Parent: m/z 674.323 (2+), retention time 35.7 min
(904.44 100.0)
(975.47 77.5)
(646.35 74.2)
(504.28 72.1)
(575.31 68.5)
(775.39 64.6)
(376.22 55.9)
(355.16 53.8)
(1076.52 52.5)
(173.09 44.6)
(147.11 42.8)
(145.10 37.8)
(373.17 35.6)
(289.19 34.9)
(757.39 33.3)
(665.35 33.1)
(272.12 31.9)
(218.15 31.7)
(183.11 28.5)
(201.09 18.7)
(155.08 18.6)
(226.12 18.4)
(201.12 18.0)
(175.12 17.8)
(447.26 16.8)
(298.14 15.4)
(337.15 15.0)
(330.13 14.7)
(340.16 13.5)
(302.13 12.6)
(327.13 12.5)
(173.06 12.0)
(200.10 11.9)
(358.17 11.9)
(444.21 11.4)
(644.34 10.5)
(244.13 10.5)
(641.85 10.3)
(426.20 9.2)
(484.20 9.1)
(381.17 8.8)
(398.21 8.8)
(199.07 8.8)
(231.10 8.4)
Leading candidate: GDVTAEEAAGASAAK
Estimated confidence: 0.99
Next best: none
Monoisotopic mass: 1346.6314 Da
Protein match: MARCKS-related protein (MARCKSL1, A0A3Q2GVR4)
Precursor neutral mass: 1346.631 Da
Order taken from the database: G1-D2
Identified fragments: TA-CO internal at 145.10; y1 at 147.11; TA-H2O internal at 155.08; b2 at 173.06; TA internal at 173.09; AAG internal at 200.10; AE internal at 201.09; y2-NH3 at 201.12; y2 at 218.15; a3 at 244.13; b3 at 272.12; y3 at 289.19; TAE internal at 302.13; AEE internal at 330.13; b4-H2O at 355.16; b4 at 373.17; y4 at 376.22; b5-H2O at 426.20; b5 at 444.21; y5 at 447.26; y6 at 504.28; y7 at 575.31; y8 at 646.35; y9-H2O at 757.39; y9 at 775.39; y10 at 904.44; y11 at 975.47; y12 at 1076.52

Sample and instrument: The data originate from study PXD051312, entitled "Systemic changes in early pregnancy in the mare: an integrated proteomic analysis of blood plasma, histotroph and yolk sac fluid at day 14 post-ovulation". The sample was taken from Equus caballus. Protease: trypsin. MS/MS fragmentation: HCD.